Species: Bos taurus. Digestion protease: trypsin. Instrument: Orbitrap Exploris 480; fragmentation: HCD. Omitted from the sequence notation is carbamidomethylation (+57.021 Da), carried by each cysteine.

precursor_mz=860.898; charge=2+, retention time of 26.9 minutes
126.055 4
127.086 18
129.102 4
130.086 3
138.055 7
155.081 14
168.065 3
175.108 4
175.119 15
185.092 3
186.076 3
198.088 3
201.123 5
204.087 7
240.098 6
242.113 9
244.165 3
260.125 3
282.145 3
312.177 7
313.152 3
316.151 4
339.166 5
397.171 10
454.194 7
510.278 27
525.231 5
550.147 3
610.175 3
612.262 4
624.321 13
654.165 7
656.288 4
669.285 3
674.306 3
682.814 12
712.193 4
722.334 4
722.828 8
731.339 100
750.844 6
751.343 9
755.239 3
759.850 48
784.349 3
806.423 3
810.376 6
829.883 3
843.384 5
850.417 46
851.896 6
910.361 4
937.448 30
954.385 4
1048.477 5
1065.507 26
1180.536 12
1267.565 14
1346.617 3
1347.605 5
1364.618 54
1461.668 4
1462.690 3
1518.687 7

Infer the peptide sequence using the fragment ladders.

Precursor: m/z 860.898; charge: 2+; neutral mass: 1719.781 Da.

y ladder, starting at 19.018 for water plus a proton, read from the C-terminus:
y1 175.119: +156.101 = R
y2 312.177: +137.058 = H
y4 510.278: +198.101 = a gap, perhaps P + T
y5 624.321: +114.043 = N
y7 850.417: +226.096 = a gap, perhaps E + P
y8 937.448: +87.031 = S
y9 1065.507: +128.059 = Q
y10 1180.536: +115.029 = D
y11 1267.565: +87.029 = S
y12 1364.618: +97.053 = P
y13 1461.668: +97.050 = P
y14 1518.687: +57.019 = G
Last y ion to MH+: 202.10 = a gap consistent with T + T

The b series is read from the N-terminus and starts from a proton (1.007):
b(n) 260.125: +259.118 = a gap, perhaps C(+57.02) + V, or K + M, or M + Q
b(n) 656.288: +396.163 = an open gap
b(n) 784.349: +128.061 = Q

Result: (202.10 Da)GPPSDQS(226.096 Da)N(198.101 Da)HR, incomplete where a mass is shown.

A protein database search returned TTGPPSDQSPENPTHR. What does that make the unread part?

TT accounts for the 202.10 gap (calc. 202.095).
PE accounts for the 226.096 gap (calc. 226.095).
PT accounts for the 198.101 gap (calc. 198.100).
The whole peptide comes to 1719.781 Da, against 1719.781 measured.

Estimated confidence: 99%
Interpreted peaks:
mz,ion
731.339,y13^2+
1364.618,y12
759.850,y14^2+
850.417,y7
937.448,y8
510.278,y4
1065.507,y9
127.086,int GP-CO
175.119,y1
1267.565,y11
155.081,int GP
624.321,y5
1180.536,y10
682.814,y12^2+
397.171,int PPSD
242.113,b3-H2O
751.343,y14-NH3^2+
722.828,y13-NH3^2+
1518.687,y14
312.177,y2
810.376,y15^2+
750.844,y14-H2O^2+
851.896,p-H2O^2+
1048.477,y9-NH3
339.166,b4-H2O
525.231,int PPSDQ
722.334,y13-H2O^2+
612.262,int PPSDQS
1461.668,y13
656.288,b7
175.108,a2
674.306,y12-NH3^2+
1346.617,y12-H2O
282.145,int PPS
185.092,b2-H2O
260.125,b3
313.152,int QSP
784.349,b8